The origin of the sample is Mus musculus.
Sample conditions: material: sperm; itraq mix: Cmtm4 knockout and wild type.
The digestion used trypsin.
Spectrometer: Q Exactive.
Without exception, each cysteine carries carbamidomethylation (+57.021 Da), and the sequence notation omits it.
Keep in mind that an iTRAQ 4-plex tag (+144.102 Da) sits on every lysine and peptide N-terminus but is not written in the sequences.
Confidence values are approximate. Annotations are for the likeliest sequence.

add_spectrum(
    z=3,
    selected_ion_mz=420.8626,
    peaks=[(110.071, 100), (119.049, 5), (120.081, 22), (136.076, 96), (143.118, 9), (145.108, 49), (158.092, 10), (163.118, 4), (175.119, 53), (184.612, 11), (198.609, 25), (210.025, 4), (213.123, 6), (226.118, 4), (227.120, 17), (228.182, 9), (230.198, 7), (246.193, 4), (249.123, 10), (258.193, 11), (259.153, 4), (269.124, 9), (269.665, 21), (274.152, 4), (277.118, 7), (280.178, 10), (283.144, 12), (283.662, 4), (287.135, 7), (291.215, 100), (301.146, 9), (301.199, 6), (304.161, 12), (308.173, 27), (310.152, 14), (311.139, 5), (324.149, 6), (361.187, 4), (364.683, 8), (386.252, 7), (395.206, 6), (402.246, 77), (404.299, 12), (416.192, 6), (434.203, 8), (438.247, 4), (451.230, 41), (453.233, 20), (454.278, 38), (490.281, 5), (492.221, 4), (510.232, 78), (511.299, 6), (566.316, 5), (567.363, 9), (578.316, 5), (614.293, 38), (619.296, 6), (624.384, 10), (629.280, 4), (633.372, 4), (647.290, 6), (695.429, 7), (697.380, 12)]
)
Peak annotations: 110.071 (imm(H)), 136.076 (imm(Y)), 510.232 (b3), 175.119 (y1), 145.108 (whole tag), 451.230 (y3), 614.293 (y4), 308.173 (b1), 120.081 (imm(F)), 283.144 (int. YF-CO), 304.161 (y2), 249.123 (int. FE-CO), 158.092 (y1-NH3), 280.178 (a1), 434.203 (y3-NH3), 277.118 (int. FE), 287.135 (y2-NH3), 395.206 (b2), 324.149 (b4++), 647.290 (b4), 619.296 (a4), 311.139 (int. YF), 492.221 (b3-H2O), 226.118 (y3++), 629.280 (b4-H2O)
What it could be: {"YSDHYFER": "99%"}
Modifications: only the fixed ones
Molecular formula: C55[13C]3H77N14[15N]O17
Matched intensity: 54%
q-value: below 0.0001
Species: Mus musculus
Order not fixed by the main ion series: none